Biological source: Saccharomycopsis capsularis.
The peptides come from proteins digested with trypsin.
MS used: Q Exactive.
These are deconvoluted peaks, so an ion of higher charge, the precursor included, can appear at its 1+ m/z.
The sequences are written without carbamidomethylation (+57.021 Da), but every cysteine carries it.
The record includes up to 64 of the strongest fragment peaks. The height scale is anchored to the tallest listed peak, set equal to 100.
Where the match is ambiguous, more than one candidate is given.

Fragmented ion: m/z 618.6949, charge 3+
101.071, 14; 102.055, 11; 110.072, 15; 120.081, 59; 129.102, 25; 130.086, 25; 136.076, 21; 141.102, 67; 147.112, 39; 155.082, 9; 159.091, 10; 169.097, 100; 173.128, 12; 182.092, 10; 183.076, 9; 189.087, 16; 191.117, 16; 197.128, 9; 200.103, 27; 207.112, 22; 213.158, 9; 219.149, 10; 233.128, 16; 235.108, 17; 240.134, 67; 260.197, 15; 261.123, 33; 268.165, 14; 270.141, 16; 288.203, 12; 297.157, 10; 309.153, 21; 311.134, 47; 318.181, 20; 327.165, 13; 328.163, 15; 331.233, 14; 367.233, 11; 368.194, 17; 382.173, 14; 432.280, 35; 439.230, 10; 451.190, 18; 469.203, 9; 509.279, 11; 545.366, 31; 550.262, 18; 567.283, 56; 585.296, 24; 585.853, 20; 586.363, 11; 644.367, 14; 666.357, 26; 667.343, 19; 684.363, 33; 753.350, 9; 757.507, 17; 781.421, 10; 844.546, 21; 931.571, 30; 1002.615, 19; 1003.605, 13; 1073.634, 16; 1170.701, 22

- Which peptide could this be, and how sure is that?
  QAQASVVPAASSLVITALK
Confidence in the match: 0.99

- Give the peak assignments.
  y1 147.11, y2 260.20, y3 331.23, y4 432.28, y5 545.37, y7 757.51, y8 844.55, y9 931.57, y10 1002.62, y12 1170.70, y12^2 585.85, b2 200.10, b3 328.16, b6 585.30, b7 684.36, b8 781.42, y1-H2O 129.10, y1-NH3 130.09, b2-H2O 182.09, b2-NH3 183.08, b3-NH3 311.13, b4-NH3 382.17, b5-NH3 469.20, b6-H2O 567.28, b7-H2O 666.36, b7-NH3 667.34, a1 101.07, int. PA-CO 141.10, int. PA 169.10, int. VP 197.13, int. LV 213.16, int. PAA 240.13, int. VPA 268.17, int. PAAS 327.17, int. VVPA 367.23

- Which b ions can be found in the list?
  b2, b3, b6, b7 and b8.

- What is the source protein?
  L15 (DASC09_050750, A0AAV5QS56, Saccharomycopsis crataegensis), residues 68 to 86.

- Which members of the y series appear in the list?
  y1, y2, y3, y4, y5, y7, y8, y9, y10 and y12.